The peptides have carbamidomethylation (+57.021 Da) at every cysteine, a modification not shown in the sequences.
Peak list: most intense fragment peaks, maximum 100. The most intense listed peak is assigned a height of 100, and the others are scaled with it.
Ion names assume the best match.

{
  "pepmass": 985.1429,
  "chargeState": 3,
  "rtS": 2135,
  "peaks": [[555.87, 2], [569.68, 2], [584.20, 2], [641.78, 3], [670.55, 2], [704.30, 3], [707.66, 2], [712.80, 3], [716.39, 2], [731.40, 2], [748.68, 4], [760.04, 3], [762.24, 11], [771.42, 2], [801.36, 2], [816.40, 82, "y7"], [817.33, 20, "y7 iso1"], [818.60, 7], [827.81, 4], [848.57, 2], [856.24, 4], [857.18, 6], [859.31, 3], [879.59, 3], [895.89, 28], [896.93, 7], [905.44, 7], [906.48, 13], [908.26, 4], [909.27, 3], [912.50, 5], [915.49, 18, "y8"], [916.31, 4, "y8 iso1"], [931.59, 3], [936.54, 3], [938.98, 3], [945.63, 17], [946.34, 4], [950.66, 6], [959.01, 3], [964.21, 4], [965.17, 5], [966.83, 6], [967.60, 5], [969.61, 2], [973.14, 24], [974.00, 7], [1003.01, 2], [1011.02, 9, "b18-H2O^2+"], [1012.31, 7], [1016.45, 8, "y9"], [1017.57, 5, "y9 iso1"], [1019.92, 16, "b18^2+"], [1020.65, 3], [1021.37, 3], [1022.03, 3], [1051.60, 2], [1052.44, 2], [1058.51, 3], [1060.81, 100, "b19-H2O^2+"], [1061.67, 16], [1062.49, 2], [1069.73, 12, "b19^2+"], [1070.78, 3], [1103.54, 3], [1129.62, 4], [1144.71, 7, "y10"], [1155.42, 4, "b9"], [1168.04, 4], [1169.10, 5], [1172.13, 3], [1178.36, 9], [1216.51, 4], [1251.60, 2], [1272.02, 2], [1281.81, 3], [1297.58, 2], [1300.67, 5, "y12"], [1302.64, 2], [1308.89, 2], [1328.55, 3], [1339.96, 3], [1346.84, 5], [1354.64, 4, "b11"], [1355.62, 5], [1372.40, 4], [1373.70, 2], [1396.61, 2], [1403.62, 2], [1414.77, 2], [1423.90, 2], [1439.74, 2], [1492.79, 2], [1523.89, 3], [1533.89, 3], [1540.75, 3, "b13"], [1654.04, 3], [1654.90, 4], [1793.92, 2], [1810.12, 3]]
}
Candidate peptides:
1. QMIEVFDEYQASVIGVQTVPDDQVDK, probability 90%
Precursor error: +0.2 ppm
Intensity explained: 44%
Backbone bonds with an ion: 8 of 25
Neutral mass: 2952.407 Da
Residues whose order the peaks leave open: Q1-Y9, Q10-A11, S12-V13, G15-V16, P20-K26

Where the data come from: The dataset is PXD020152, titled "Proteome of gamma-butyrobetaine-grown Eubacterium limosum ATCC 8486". The sample is from Eubacterium limosum. Conditions of this sample: strain: ATCC 8486; genome: CP019962.1; material: cells; treatment: gamma-butyrobetaine as growth substrate; dose: 50 mM; medium: defined anaerobic low salt medium. The protease used was trypsin. Acquisition instrument: Orbitrap Fusion. Fragment tolerance: 0.5 m/z.